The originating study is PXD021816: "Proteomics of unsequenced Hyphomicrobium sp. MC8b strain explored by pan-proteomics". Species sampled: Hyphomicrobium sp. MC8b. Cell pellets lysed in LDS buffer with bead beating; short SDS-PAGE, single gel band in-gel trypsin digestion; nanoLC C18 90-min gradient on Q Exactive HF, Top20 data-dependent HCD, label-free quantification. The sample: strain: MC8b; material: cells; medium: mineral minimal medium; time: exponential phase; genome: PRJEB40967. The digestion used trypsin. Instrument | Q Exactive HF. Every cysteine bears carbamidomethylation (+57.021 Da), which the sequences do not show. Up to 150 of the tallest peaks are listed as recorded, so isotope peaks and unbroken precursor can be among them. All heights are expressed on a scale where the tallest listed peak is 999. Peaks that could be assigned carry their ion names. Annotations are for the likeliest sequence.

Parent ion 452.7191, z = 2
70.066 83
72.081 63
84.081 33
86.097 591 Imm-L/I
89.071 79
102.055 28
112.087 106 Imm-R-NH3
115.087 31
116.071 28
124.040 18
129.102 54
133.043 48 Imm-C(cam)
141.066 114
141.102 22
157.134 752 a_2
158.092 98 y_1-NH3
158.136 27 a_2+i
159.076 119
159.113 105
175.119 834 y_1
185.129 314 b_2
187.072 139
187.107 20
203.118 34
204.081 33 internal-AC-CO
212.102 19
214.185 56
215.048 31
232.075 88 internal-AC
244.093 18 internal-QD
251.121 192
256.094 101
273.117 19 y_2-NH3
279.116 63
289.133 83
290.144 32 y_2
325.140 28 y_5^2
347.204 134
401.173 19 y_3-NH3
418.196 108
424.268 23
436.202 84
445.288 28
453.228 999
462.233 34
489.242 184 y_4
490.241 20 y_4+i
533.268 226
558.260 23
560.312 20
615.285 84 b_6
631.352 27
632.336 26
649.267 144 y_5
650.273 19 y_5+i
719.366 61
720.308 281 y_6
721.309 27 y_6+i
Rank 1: ALACAQDR (98%)
PTMs: only the fixed ones
Molecular formula: C35H61N13O13S
Calculated mass: 903.4233 Da
Share of listed intensity explained: 53%
Neutral mass: 903.424 Da
Further peaks fit a co-eluting peptide: GESVADTAR [z=2] - b_2 187.072, y_3 347.204, y_4 462.233, y_5 533.268, y_6 632.336, y_7 719.366